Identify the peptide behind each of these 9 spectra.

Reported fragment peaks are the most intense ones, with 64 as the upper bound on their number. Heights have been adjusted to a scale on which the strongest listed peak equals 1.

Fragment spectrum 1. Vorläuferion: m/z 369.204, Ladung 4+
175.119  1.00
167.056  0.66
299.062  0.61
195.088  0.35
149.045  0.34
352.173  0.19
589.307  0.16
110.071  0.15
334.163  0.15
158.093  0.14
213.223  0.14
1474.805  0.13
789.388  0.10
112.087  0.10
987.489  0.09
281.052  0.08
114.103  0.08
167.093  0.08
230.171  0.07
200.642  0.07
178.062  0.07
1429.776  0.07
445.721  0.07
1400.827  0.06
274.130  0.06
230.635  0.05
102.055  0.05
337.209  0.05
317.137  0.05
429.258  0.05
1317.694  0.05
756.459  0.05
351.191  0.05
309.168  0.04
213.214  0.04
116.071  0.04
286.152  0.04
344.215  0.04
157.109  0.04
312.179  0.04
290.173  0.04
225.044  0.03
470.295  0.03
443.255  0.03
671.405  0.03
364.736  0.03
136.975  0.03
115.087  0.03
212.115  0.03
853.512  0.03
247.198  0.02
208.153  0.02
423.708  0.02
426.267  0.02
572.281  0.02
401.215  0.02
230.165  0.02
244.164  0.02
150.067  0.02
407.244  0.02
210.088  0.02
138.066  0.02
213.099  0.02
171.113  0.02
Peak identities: 175.119: y1 +R, 230.635: y3^2 +RE, 589.307: y4 +E, 789.388: y6 +AE, 445.721: y7^2 +T, 987.489: y8 +P, 244.164: b2^2 +[TMT6plex]-RT, 756.459: b5 +PTA, 443.255: b6^2 +E, 157.109: y1-H2O, 158.093: y1-NH3, 286.152: y2-H2O, 572.281: y4-NH3, 470.295: b2-NH3, 102.055: imm(E), 112.087: imm(R-NH3), 230.171: intact tag
Putative IDs:
1) [TMT6plex]-RTPTAEERER | confident, 99%

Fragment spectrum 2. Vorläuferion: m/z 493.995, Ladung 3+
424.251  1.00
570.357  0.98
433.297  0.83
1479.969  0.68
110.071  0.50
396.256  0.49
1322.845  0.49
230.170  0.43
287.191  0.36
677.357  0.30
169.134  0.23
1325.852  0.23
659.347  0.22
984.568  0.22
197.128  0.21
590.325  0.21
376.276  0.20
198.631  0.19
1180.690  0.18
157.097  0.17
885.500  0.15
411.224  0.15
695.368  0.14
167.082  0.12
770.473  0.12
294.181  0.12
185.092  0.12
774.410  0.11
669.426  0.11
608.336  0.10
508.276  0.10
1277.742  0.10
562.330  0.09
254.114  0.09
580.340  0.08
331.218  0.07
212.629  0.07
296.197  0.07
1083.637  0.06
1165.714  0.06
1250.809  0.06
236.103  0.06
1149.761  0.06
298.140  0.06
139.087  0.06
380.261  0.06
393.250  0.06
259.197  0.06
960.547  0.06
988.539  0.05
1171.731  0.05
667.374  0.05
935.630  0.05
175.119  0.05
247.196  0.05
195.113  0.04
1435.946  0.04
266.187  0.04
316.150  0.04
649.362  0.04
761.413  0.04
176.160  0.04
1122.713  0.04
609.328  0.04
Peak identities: 376.276: y1 +K[TMT6plex], 935.630: y4 +TTK[TMT6plex], 1149.761: y6 +TI, 331.218: b1 +[TMT6plex]-T, 1479.969: prec, 230.170: intact tag
Putative IDs:
1) [TMT6plex]-TTITTK[TMT6plex]K[TMT6plex] | probable, 90%

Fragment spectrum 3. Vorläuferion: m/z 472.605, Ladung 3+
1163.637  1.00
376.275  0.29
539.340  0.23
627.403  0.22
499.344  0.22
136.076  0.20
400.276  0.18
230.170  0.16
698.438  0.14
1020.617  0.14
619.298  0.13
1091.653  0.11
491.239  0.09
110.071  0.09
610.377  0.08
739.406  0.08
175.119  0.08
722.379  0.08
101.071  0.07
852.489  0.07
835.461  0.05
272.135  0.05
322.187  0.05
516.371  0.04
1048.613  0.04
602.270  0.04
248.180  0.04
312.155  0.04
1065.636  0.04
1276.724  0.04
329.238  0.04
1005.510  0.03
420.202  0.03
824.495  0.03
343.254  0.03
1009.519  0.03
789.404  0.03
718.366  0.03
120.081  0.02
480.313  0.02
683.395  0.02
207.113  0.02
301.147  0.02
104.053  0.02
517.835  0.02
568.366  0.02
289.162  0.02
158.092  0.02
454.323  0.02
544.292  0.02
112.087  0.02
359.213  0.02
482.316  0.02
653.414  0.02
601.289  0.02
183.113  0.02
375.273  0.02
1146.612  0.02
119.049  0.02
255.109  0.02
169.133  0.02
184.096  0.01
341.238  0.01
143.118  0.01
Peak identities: 175.119: y1 +R, 289.162: y2 +N, 420.202: y3 +M, 491.239: y4 +A, 619.298: y5 +Q, 718.366: y6 +V, 789.404: y7 +A, 544.292: y10^2 +AVQ, 329.238: b1 +[TMT6plex]-V, 400.276: b2 +A, 499.344: b3 +V, 627.403: b4 +Q, 698.438: b5 +A, 158.092: y1-NH3, 272.135: y2-NH3, 602.270: y5-NH3, 610.377: b4-NH3, 101.071: imm(Q), 104.053: imm(M), 112.087: imm(R-NH3), 230.170: intact tag
Putative IDs:
1) [TMT6plex]-VAVQAVQAMNR | confident, 99%

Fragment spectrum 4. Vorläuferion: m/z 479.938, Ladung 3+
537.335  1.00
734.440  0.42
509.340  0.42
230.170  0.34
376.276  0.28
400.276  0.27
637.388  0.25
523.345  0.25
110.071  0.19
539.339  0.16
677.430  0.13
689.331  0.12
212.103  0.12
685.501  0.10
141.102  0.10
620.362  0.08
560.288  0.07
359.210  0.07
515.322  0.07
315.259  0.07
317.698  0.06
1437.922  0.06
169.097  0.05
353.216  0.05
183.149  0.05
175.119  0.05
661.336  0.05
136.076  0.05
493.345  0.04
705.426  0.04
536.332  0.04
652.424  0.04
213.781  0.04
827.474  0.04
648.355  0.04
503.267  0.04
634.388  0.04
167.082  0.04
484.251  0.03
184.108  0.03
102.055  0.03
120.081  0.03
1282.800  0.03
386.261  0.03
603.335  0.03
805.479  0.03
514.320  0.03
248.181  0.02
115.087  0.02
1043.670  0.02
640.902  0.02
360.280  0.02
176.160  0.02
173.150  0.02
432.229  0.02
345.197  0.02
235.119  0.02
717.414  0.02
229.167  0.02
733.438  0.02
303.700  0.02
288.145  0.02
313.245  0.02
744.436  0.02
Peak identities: 376.276: y1 +K[TMT6plex], 539.339: y2 +Y, 652.424: y3 +L, 345.197: b1 +[TMT6plex]-D, 432.229: b2 +S, 503.267: b3 +A, 560.288: b4 +G, 689.331: b5 +E, 661.336: a5, 102.055: imm(E), 136.076: imm(Y), 230.170: intact tag
Putative IDs:
1) [TMT6plex]-DSAGEPLYK[TMT6plex] | probable, 90%

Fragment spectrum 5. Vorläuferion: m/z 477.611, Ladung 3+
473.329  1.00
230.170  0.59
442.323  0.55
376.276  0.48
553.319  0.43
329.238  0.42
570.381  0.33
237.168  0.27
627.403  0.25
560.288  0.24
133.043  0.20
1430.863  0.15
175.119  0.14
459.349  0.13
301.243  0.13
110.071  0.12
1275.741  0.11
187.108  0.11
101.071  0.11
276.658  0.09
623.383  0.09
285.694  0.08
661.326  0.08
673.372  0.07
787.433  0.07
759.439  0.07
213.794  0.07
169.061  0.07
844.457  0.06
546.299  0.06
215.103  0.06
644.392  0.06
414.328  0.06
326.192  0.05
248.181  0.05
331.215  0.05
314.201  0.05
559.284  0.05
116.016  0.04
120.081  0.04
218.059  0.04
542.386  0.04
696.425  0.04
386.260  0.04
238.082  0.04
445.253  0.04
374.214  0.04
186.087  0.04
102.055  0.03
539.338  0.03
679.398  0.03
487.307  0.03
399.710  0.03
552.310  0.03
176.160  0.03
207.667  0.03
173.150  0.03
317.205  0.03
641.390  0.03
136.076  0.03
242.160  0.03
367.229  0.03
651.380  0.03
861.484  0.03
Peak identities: 376.276: y1 +K[TMT6plex], 473.329: y2 +P, 237.168: y2^2, 644.392: y4 +GN, 329.238: b1 +[TMT6plex]-V, 442.323: b2 +I, 570.381: b3 +Q, 627.403: b4 +G, 787.433: b5 +C[Carbamidomethyl], 844.457: b6 +G, 301.243: a1, 414.328: a2, 542.386: a3, 759.439: a5, 186.087: int. QG, 218.059: int. GC[Carbamidomethyl], 101.071: imm(Q), 133.043: imm(C(cam)), 230.170: intact tag
Putative IDs:
1) [TMT6plex]-VIQGC[Carbamidomethyl]GNPK[TMT6plex] | confident, 99%

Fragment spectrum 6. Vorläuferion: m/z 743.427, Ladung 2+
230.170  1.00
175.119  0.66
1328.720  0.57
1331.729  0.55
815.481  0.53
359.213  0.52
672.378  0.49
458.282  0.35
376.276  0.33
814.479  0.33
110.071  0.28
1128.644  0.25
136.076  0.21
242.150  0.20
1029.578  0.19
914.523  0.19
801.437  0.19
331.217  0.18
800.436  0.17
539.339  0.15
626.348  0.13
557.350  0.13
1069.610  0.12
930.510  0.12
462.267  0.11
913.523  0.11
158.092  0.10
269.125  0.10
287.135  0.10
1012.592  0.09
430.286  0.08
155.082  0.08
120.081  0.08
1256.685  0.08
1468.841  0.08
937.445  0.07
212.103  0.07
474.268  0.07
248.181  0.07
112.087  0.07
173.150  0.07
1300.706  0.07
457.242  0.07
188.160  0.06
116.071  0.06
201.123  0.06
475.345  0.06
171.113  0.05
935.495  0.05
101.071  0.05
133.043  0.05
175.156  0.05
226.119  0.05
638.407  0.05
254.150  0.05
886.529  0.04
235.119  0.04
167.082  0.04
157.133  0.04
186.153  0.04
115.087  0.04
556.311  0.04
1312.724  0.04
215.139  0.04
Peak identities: 175.119: y1 +R, 474.268: y4 +GLE, 814.479: y8, 359.213: b1 +[TMT6plex]-E, 458.282: b2 +V, 557.350: b3 +V, 672.378: b4 +D, 800.436: b6 +AG, 913.523: b7 +L, 1012.592: b8 +V, 1069.610: b9 +G, 158.092: y1-NH3, 287.135: y2-NH3, 457.242: y4-NH3, 556.311: y5-NH3, 539.339: b3-H2O, 331.217: a1, 430.286: a2, 242.150: int. AGL, 112.087: imm(R-NH3), 230.170: intact tag
Putative IDs:
1) [TMT6plex]-EVVDAGLVGLER | confident, 99%

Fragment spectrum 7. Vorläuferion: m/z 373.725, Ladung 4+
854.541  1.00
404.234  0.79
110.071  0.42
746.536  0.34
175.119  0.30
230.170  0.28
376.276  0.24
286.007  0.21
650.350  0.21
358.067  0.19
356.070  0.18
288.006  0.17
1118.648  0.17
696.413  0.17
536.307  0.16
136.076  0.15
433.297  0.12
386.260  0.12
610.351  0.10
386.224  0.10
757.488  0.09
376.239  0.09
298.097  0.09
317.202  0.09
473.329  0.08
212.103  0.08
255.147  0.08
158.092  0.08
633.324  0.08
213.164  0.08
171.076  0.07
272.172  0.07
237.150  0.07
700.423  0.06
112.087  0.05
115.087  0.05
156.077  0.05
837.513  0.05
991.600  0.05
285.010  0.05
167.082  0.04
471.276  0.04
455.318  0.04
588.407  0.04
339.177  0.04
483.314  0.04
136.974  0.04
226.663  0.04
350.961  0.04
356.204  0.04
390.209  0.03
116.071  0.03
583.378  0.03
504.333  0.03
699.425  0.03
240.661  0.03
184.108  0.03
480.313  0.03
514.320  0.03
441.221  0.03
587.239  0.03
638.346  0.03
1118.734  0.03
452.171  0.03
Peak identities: 175.119: y1 +R, 272.172: y2 +P, 757.488: y4 +K[TMT6plex]Q, 854.541: y5 +P, 991.600: y6 +H, 317.202: b1 +[TMT6plex]-S, 404.234: b2 +S, 638.346: b4 +PH, 158.092: y1-NH3, 255.147: y2-NH3, 837.513: y5-NH3, 386.224: b2-H2O, 376.239: a2, 610.351: a4, 455.318: int. PK[TMT6plex], 583.378: int. PK[TMT6plex]Q, 110.071: imm(H), 112.087: imm(R-NH3), 230.170: intact tag
Putative IDs:
1) [TMT6plex]-SSPHPK[TMT6plex]QPR | confident, 99%

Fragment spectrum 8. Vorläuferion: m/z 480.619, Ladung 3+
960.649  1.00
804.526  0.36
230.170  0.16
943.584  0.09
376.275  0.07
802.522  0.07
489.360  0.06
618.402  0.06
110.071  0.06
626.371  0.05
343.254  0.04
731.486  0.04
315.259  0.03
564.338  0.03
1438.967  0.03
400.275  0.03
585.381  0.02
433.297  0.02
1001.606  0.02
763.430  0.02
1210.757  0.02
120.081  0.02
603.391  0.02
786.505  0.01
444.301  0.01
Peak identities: 376.275: y1 +K[TMT6plex], 433.297: y2 +G, 564.338: y3 +M, 400.275: b2 +[TMT6plex]-GI, 626.371: b4 +PE, 763.430: b5 +H, 110.071: imm(H), 230.170: intact tag
Putative IDs:
1) [TMT6plex]-GIPEHLMGK[TMT6plex] | probable, 90%

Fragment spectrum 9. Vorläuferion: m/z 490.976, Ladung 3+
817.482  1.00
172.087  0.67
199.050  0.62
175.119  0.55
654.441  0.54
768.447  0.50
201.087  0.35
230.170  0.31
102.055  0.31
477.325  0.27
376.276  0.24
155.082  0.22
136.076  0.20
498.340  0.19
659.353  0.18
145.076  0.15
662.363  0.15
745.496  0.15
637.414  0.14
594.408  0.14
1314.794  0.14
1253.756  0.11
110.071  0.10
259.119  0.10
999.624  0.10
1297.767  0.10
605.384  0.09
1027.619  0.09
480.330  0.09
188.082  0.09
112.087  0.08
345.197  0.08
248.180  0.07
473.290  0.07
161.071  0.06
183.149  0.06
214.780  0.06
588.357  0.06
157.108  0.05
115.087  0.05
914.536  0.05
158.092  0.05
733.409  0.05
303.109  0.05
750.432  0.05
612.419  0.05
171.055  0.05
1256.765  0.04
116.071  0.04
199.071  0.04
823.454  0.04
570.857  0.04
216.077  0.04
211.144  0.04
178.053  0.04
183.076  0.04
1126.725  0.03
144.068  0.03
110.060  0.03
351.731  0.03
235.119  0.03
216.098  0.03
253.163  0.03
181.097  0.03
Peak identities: 175.119: y1 +R, 654.441: y5, 1126.725: y7 +K[TMT6plex]D, 345.197: b1 +[TMT6plex]-D, 351.731: b2^2 +K[TMT6plex], 817.482: b3 +D, 914.536: b4 +P, 1027.619: b5 +I, 570.857: b6^2 +L, 157.108: y1-H2O, 158.092: y1-NH3, 637.414: y5-NH3, 999.624: a5, 480.330: int. PILR, 112.087: imm(R-NH3), 230.170: intact tag
Putative IDs:
1) [TMT6plex]-DK[TMT6plex]DPILRR | confident, 99%

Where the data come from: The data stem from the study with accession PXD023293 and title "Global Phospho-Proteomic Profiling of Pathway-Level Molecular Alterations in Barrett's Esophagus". The sample was taken from Homo sapiens. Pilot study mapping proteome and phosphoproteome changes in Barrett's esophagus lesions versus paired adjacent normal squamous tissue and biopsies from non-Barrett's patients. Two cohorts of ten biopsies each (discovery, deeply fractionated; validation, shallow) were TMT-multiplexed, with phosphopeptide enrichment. Enzymatic digestion was performed using trypsin. Measurements were performed with Q Exactive HF-X as the instrument. The peak lists were processed by MaxQuant, which moves fragments of known charge to their 1+ m/z.